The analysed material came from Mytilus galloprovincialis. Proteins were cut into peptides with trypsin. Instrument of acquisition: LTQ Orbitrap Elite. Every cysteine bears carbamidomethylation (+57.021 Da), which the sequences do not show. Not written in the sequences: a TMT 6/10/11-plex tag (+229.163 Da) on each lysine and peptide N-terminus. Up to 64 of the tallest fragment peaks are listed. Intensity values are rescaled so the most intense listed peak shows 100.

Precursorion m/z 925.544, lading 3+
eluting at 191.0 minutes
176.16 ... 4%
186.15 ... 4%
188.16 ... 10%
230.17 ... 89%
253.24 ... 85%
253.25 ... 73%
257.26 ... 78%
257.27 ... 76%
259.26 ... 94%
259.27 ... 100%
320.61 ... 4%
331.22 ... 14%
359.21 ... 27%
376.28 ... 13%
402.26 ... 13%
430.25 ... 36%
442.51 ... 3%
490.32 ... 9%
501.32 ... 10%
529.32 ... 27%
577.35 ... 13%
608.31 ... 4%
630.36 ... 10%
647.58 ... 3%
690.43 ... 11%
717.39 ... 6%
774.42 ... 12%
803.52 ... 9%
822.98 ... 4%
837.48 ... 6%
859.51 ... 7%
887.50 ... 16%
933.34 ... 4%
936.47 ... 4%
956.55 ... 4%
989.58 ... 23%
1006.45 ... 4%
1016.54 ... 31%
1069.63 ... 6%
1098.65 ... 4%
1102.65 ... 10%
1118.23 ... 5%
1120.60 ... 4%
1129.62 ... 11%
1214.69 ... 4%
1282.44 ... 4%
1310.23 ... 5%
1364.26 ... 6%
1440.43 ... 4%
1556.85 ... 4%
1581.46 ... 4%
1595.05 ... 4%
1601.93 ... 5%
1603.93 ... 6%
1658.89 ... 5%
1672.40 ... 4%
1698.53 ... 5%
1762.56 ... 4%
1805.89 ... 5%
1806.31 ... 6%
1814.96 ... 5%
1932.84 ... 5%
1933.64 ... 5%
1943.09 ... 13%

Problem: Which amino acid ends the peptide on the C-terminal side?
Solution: Lysine (K)

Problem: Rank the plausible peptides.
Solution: EAVTSGLEIGKEIGELLSNK
ID confidence: 0.99
Not ruled out: none close

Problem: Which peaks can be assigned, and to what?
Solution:
230.17	cleaved tag
430.25	b(2)
1016.54	b(8)
529.32	b(3)
359.21	b(1)
989.58	y(7)
887.50	b(7)
331.22	a(1)
376.28	y(1)
577.35	y(3)
774.42	b(6)
690.43	y(4)
1129.62	b(9)
501.32	a(3)
630.36	b(4)
490.32	y(2)
803.52	y(5)
859.51	a(7)
717.39	b(5)
1214.69	y(9)-NH3

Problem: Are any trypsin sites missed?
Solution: 1 missed, following K11.

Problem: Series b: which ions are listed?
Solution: b1, b2, b3, b4, b5, b6, b7, b8 and b9.

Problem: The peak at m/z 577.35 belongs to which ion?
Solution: Ion y(3) is the peak at m/z 577.35: the last 3 residues (SNK), charge 1+.